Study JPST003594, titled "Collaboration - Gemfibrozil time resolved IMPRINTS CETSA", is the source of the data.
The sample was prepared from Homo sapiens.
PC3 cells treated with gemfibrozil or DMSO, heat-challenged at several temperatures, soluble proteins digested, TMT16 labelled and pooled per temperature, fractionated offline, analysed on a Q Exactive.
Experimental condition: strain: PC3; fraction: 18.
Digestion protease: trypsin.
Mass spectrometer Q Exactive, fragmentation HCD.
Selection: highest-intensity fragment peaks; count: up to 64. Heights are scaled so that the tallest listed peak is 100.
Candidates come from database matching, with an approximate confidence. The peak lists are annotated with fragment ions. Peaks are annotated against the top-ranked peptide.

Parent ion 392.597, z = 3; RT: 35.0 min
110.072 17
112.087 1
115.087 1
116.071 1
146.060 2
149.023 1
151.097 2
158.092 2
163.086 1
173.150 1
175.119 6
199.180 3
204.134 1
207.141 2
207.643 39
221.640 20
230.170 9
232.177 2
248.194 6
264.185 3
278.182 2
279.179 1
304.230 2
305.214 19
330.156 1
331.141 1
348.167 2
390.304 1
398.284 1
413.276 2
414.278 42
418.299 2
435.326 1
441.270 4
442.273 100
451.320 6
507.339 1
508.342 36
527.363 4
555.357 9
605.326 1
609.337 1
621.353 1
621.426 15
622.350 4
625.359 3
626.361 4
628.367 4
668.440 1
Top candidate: none found